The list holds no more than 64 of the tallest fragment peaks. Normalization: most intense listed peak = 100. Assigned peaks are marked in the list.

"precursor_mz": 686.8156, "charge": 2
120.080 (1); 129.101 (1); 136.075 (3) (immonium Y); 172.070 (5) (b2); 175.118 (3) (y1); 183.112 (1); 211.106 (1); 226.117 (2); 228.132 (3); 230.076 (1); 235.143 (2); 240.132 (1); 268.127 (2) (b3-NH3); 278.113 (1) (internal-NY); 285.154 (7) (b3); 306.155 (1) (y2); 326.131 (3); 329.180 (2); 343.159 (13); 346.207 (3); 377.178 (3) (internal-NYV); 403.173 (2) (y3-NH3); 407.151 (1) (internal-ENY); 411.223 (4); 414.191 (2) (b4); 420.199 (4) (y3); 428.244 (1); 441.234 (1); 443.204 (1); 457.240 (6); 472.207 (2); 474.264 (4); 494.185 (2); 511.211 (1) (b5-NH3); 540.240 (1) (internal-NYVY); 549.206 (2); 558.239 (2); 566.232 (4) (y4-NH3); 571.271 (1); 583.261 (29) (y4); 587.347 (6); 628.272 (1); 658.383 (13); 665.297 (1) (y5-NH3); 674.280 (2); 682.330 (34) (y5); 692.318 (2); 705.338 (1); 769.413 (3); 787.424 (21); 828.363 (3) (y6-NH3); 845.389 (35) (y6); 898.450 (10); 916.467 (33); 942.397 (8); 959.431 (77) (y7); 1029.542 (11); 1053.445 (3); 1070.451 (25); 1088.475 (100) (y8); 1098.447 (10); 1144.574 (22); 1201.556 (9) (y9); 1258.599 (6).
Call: NGLENYVYNMR, very high, 99%
Mods: none; Molecular formula: C59H89N17O19S; Calculated monoisotopic mass: 1371.6241 Da; Precursor error: -5.5 ppm; Matched intensity: 58%; Bonds covered: 9 of 10; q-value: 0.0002; Order taken from the database: N1-G2
Further peaks fit a co-eluting peptide: LNDLEEALQQAK/2 at m/z 686.36, with b2 228.132, b3 343.159, y3 346.207, y4 474.264, y5 587.347, y6 658.383, y7 787.424, b8 898.450, y8 916.467, y9 1029.542, y10 1144.574

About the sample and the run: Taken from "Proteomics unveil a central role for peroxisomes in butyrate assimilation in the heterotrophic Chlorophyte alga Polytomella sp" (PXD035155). organism=Polytomella sp. SAG 198.80. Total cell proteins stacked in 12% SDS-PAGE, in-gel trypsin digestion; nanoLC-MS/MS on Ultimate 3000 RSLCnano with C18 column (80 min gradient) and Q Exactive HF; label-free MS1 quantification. Recorded for this sample: strain: SAG 198.80; material: cells; medium: HAP medium with acetate (1 gC/L); time: exponential growth phase. The protease here was trypsin. Which instrument? Q Exactive HF.